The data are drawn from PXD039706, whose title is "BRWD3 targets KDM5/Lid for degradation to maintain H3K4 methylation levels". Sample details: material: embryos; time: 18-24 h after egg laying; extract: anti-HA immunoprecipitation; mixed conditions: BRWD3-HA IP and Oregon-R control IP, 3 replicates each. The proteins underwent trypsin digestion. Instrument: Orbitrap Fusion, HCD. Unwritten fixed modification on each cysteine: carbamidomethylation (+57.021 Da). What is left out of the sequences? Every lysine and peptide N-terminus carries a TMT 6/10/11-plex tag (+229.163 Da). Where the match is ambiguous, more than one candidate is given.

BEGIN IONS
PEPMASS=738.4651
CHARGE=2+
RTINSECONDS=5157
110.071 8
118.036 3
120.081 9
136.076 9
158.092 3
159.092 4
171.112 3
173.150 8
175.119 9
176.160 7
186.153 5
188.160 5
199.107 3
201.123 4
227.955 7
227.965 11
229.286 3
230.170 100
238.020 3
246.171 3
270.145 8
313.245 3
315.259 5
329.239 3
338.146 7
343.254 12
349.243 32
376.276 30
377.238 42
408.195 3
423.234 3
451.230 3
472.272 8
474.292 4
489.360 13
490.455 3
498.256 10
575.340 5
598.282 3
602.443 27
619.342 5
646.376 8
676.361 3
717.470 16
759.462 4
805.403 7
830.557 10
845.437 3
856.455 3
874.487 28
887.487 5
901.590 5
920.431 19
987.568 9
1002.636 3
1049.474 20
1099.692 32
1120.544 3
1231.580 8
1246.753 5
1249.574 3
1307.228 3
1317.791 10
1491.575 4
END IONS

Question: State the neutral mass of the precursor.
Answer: 1474.916 Da, from (m/z − 1.00728) × 2.

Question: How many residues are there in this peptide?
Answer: The peptide has 9 residues.

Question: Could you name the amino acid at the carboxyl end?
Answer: K, that is, lysine.

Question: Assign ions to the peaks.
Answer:
120.081	imm(F)
171.112	internal PT-CO
199.107	internal PT
230.170	cleaved tag
270.145	internal PTA
349.243	a1+
376.276	y1+
377.238	b1+
474.292	b2+
489.360	y2+
498.256	internal PTAID
575.340	b3+
602.443	y3+
646.376	b4+
717.470	y4+
759.462	b5+
830.557	y5+
874.487	b6+
901.590	y6+
987.568	b7+
1002.636	y7+
1099.692	y8+

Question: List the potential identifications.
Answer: FPTAIDILK, probability 0.99

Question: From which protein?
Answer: DNA topoisomerase 2 (Top2, P15348), residues 994 to 1002.

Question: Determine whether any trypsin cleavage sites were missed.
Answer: Count: 0.